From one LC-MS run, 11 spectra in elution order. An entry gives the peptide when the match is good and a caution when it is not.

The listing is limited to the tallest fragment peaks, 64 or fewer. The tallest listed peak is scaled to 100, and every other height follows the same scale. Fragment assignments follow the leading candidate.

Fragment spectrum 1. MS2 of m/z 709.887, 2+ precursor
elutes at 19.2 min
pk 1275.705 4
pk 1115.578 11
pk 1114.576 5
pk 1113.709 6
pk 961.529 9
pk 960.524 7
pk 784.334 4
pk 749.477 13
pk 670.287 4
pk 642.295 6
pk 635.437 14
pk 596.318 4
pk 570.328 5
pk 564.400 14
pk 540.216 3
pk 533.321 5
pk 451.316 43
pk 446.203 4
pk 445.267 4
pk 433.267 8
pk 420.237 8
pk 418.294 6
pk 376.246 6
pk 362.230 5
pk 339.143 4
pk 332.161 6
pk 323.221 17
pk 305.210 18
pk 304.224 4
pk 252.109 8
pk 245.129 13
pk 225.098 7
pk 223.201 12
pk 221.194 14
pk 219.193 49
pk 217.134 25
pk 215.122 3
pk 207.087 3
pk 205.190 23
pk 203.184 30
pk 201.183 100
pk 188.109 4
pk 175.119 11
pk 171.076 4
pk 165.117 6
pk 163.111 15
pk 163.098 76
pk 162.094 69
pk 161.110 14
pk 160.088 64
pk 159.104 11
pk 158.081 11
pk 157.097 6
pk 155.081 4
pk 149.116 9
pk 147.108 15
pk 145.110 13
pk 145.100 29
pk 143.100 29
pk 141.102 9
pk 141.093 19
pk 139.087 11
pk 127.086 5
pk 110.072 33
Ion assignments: 451.316: y1, 110.072: imm H, 217.134: a2, 305.210: intact tag, 635.437: y3, 564.400: y2, 749.477: y4, 245.129: b2, 332.161: b3, 642.295: a6, 670.287: b6, 784.334: b7, 446.203: b4
Match: PFSNSHNALK[+304.2054]
How sure: 0.90

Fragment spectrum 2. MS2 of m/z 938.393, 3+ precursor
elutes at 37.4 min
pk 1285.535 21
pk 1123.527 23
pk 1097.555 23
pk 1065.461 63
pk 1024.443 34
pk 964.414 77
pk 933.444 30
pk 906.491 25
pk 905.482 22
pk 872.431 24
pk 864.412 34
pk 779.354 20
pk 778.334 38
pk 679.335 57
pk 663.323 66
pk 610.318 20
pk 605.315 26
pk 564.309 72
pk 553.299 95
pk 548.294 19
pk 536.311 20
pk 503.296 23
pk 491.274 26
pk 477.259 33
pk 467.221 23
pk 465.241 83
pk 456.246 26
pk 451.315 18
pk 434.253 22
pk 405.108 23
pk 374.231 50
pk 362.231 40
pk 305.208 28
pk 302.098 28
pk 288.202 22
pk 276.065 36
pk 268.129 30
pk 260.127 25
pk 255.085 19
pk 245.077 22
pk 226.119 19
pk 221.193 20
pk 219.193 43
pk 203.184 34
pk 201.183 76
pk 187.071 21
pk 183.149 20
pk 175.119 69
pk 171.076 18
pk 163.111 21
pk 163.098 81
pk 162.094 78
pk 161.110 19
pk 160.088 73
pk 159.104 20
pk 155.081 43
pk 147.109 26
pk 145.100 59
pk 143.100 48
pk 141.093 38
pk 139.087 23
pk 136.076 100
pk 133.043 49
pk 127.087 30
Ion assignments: 136.076: imm Y, 465.241: b1, 964.414: y8, 564.309: b2, 175.119: y1, 663.323: y5, 1065.461: y9, 679.335: b3, 133.043: imm C(cam), 864.412: b5, 1024.443: b6, 302.098: internal-DEG, 503.296: y4, 405.108: internal-C[+57.0215]DE, 1123.527: b7, 288.202: y2, 1285.535: y11, 536.311: a2
Match: [+304.2054]-C[+57.0215]VN[+0.9840]GQC[+57.0215]VC[+57.0215]DEGYTGEDC[+57.0215]SQLR picked at isotope +1
How sure: 0.90

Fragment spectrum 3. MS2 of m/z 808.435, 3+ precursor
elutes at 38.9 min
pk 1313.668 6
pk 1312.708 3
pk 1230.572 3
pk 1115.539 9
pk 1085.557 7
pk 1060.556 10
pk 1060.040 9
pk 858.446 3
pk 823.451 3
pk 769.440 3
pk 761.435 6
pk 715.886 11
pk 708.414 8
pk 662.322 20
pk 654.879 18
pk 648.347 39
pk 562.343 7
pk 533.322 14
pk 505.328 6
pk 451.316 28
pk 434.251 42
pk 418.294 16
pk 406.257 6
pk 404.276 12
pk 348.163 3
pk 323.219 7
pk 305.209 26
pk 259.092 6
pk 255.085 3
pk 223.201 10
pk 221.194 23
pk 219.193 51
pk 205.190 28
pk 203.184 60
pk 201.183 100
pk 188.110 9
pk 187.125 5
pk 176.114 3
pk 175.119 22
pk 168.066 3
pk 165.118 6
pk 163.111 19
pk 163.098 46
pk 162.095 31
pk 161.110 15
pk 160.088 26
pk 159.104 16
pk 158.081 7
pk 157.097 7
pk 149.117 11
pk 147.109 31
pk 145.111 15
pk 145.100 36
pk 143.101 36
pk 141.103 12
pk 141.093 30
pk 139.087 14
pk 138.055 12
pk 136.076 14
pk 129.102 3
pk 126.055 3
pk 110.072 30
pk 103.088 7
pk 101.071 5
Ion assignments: 434.251: b1, 648.347: b3, 451.316: y1, 305.209: intact tag, 654.879: b6++, 136.076: imm Y, 533.322: b2, 1115.539: y6, 708.414: y3, 562.343: y2-NH3, 505.328: a2, 761.435: b4, 406.257: a1, 101.071: imm Q, 858.446: b9++, 823.451: y4, 1230.572: y7
Match: [+304.2054]-EVDLK[+304.2054]DYEDQ[+0.9840]QK[+304.2054]
How sure: 0.65
Could also be: [+304.2054]-EVDLK[+304.2054]DYEDQQ[+0.9840]K[+304.2054] 0.30
These differ only in where the modification sits.

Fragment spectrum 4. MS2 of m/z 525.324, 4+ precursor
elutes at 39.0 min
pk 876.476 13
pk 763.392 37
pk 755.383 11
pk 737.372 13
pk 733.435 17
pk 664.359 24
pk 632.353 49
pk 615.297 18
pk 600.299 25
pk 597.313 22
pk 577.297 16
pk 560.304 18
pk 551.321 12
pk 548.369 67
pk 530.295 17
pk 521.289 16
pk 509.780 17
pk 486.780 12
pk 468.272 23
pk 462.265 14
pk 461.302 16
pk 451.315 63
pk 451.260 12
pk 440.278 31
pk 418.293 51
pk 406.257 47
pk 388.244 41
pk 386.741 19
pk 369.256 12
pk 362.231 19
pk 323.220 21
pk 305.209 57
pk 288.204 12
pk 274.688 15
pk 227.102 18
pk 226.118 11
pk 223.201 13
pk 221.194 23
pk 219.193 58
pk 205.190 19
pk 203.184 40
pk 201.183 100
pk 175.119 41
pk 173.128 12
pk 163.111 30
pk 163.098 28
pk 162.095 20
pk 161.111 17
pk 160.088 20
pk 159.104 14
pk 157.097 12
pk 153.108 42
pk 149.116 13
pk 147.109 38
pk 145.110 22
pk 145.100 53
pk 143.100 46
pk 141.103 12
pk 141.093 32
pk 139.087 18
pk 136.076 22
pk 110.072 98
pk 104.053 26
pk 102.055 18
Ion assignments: 548.369: y2, 451.315: y1, 305.209: intact tag, 632.353: b3, 406.257: b1, 763.392: b4, 104.053: imm M, 102.055: imm E, 274.688: y2++, 876.476: b5
Match: [+304.2054]-TPEMIIQK[+304.2054]PK[+304.2054] picked at isotope +1
How sure: 0.90
Could also be: [+304.2054]-TPEMIIQ[+0.9840]K[+304.2054]PK[+304.2054] 0.10
The extra dalton could be deamidation or an isotope peak.

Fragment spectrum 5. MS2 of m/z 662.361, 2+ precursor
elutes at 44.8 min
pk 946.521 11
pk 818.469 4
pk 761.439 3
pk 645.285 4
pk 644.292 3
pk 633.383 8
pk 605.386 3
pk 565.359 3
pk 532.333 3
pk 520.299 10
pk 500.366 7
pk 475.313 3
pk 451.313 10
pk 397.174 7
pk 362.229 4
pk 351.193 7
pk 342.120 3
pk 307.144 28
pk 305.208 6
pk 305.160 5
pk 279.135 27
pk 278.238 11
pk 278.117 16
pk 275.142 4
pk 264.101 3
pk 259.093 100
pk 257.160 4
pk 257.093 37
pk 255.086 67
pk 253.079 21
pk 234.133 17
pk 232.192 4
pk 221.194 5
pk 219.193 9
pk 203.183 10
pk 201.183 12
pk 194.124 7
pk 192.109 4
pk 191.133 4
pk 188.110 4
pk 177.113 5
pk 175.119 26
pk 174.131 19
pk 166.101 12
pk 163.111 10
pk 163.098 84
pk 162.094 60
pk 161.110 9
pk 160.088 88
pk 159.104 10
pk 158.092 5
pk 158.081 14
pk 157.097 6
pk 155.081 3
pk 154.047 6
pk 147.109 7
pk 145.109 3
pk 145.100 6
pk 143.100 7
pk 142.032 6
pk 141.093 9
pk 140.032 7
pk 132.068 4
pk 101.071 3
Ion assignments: 279.135: y2, 946.521: b6, 520.299: b2, 633.383: b3, 818.469: b5, 761.439: b4, 605.386: a3, 101.071: imm Q
Match: [+304.2054]-TNIQGQVPY
How sure: 0.55
Could also be: none of these 0.45

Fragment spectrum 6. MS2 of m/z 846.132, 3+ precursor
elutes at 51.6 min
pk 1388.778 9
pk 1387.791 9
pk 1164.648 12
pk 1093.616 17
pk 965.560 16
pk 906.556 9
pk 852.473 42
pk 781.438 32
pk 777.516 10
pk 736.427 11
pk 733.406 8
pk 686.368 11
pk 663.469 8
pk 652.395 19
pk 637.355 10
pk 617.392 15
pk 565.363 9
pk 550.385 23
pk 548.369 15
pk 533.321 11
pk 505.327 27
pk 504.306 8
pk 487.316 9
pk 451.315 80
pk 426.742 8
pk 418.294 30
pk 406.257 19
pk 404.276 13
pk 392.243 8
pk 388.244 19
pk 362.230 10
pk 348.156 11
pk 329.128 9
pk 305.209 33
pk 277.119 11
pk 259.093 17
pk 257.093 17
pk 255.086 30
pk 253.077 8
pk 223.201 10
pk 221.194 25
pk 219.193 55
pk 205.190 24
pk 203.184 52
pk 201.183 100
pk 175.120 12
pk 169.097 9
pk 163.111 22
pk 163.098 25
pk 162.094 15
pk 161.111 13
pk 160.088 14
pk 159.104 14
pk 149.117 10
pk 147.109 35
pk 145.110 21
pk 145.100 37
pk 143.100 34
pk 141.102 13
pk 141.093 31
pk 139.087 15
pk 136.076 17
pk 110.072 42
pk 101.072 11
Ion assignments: 451.315: y1, 110.072: imm H, 852.473: b5, 781.438: b4, 505.327: b2, 550.385: y2, 406.257: b1, 652.395: b3, 1093.616: b7, 965.560: b6, 1164.648: b8, 686.368: y9++, 101.072: imm Q, 348.156: internal-FEA, 777.516: y4, 329.128: internal-PAC[+57.0215], 906.556: y5, 487.316: b2-H2O, 663.469: y3
Match: [+304.2054]-TVFEALQAPAC[+57.0215]HENLVK[+304.2054] picked at isotope +1
How sure: 0.99

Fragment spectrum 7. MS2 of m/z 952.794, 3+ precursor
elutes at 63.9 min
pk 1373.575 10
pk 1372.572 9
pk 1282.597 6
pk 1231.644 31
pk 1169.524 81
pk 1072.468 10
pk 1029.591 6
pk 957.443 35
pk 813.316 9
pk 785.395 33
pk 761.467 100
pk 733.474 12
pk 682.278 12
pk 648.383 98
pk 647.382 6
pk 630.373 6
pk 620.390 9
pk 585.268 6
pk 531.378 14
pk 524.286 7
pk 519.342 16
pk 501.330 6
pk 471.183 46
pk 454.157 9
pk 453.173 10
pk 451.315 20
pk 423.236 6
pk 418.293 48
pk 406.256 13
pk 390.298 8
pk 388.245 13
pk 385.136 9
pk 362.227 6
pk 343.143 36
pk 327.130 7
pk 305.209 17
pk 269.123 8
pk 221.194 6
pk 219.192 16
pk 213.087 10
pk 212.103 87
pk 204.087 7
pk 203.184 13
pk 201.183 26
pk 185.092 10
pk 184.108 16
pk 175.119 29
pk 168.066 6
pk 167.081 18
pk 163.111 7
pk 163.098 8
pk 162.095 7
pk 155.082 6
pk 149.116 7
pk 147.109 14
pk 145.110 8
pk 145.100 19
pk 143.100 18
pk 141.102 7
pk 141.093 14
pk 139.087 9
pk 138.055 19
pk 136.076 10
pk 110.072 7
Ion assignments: 761.467: b4, 648.383: b3, 212.103: internal-PN, 1169.524: y10, 471.183: internal-PGNSD, 343.143: internal-PNM, 957.443: y8, 785.395: y6, 1231.644: b9, 175.119: y1, 519.342: b2, 184.108: internal-PN-CO, 406.256: b1, 733.474: a4, 1072.468: y9, 185.092: internal-DP-CO, 136.076: imm Y, 213.087: internal-DP, 620.390: a3, 385.136: internal-PDGD, 269.123: internal-PGN, 524.286: y4, 327.130: internal-DPN, 1029.591: b7, 585.268: y10++, 155.082: internal-PG, 501.330: b2-H2O, 630.373: b3-H2O, 1282.597: y11
Match: [+304.2054]-TLEIPGNSDPNMIPDGDFNSYVR picked at isotope +1
How sure: 0.80
Could also be: [+304.2054]-TLEIPGNSDPN[+0.9840]MIPDGDFNSYVR 0.15
The extra dalton could be deamidation or an isotope peak.

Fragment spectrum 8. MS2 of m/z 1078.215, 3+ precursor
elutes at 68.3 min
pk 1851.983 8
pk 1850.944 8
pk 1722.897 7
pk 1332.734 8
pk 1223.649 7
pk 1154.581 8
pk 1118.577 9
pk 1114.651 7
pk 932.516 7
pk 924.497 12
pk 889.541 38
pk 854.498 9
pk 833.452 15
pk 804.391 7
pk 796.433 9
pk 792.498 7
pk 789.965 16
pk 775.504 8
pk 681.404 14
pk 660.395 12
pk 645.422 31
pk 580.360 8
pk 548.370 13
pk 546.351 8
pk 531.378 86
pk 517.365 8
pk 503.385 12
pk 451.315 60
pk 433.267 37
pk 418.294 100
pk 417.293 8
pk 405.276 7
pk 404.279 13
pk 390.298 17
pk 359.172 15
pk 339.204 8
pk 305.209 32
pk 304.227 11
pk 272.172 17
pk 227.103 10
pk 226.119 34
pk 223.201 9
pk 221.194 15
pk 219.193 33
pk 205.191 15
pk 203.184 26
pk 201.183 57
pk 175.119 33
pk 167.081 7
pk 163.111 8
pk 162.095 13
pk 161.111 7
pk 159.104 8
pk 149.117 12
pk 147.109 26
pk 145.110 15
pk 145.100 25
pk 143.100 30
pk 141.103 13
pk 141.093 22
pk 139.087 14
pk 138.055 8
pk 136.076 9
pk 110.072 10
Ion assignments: 418.294: b1, 531.378: b2, 451.315: y1, 889.541: b5, 305.209: intact tag, 390.298: a1, 359.172: internal-PFN, 681.404: y3, 503.385: a2, 924.497: y5, 796.433: y4, 775.504: b4, 1154.581: y7, 580.360: y2, 1114.651: b7
Match: [+304.2054]-LLPFNPQLFQNNC[+57.0215]GETEQDTEK[+304.2054] picked at isotope +2
How sure: 0.90

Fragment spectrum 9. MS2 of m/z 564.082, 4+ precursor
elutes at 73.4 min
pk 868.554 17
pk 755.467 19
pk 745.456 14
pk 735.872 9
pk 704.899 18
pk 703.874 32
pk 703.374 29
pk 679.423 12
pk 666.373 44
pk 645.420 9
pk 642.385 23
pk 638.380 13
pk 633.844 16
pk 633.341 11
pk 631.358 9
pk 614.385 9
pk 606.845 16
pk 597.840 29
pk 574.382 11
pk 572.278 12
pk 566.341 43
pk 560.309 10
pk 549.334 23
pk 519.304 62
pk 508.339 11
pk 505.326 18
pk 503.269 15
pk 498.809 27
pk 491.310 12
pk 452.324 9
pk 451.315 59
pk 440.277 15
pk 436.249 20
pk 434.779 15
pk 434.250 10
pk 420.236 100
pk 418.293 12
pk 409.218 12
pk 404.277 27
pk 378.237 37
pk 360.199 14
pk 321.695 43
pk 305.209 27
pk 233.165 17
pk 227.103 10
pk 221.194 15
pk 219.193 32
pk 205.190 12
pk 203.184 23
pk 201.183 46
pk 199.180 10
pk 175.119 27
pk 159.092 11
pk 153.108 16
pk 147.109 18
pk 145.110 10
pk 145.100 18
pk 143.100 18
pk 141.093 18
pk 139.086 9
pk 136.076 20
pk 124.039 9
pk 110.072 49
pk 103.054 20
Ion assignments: 451.315: y1, 110.072: imm H, 566.341: y2, 321.695: b3++, 378.237: b4++, 597.840: b8-H2O++, 498.809: b6++, 305.209: intact tag, 642.385: b3, 755.467: b4, 704.899: b10-H2O++, 505.326: b2, 868.554: b5, 606.845: b8++, 434.779: b5++, 679.423: y3, 614.385: a3
Match: [+304.2054]-SLHLIQESLTFIDK[+304.2054] picked at isotope +1
How sure: 0.99

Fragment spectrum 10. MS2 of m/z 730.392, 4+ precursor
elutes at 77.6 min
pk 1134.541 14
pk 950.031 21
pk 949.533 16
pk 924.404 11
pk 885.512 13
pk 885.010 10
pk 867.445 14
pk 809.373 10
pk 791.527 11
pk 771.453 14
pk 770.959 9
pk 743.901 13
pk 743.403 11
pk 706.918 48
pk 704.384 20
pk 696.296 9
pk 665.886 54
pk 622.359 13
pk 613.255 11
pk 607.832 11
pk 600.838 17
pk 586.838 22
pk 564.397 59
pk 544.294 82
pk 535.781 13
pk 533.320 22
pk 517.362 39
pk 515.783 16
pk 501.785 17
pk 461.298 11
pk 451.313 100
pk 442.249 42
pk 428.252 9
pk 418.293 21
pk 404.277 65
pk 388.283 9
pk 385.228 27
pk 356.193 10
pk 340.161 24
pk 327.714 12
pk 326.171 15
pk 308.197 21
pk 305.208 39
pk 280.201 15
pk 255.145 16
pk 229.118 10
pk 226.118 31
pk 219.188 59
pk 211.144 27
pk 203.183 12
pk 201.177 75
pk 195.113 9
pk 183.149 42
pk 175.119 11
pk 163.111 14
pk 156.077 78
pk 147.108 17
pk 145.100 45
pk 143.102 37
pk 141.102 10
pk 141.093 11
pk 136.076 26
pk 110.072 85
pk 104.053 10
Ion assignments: 706.918: b7++, 136.076: imm Y, 533.320: b2, 418.293: b1, 704.384: b4, 1134.541: y9-CH4SO, 867.445: b5, 924.404: y7-CH4SO, 613.255: y4, 175.119: y1, 104.053: imm M, 809.373: y6-CH4SO, 696.296: y5-CH4SO
Match: [+304.2054]-LDGNYLK[+304.2054]PPIPLDLM[+15.9949]MC[+57.0215]FR picked at isotope +1
How sure: 0.45
Could also be: [+304.2054]-LDGNYLK[+304.2054]P[+15.9949]PIPLDLMMC[+57.0215]FR picked at isotope +1 0.05; [+304.2054]-LDGNYLK[+304.2054]PP[+15.9949]IPLDLMMC[+57.0215]FR picked at isotope +1 0.05; [+304.2054]-LDGNYLK[+304.2054]PPIP[+15.9949]LDLMMC[+57.0215]FR picked at isotope +1 0.05; none of these 0.40
These differ only in where the modification sits.

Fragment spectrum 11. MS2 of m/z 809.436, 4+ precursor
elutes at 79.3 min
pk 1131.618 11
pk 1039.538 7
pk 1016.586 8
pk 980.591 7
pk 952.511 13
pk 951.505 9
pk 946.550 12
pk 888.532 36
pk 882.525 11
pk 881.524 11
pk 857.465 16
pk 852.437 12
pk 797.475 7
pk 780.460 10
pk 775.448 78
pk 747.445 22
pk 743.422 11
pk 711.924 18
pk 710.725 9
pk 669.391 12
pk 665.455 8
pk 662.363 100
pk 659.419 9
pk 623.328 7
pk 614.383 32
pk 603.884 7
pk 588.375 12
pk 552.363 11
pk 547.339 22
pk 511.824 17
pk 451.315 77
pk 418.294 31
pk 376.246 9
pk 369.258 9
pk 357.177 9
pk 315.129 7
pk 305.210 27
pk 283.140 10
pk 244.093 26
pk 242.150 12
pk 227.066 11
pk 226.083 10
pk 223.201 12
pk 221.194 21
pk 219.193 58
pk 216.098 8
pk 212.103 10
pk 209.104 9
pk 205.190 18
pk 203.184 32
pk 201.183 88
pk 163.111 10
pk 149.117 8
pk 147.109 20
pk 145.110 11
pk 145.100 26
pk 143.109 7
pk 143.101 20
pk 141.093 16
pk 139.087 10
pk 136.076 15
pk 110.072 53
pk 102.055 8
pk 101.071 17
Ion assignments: 662.363: b3, 775.448: b4, 451.315: y1, 888.532: b5, 614.383: y2, 418.294: b1, 305.210: intact tag, 547.339: b2, 101.071: imm Q, 857.465: y4, 136.076: imm Y, 952.511: y10++, 743.422: y3, 1131.618: b7, 357.177: internal-LQD, 1016.586: b6, 102.055: imm E, 315.129: internal-QDA
Match: [+304.2054]-LEDLLQDAQDEK[+304.2054]EQLNEYK[+304.2054] picked at isotope +1
How sure: 0.95

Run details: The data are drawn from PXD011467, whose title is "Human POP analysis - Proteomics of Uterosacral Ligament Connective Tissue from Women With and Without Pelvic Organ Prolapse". Derived from Homo sapiens. The sample: material: uterosacral ligament connective tissue. enzyme=trypsin. Instrument for these spectra: Q Exactive.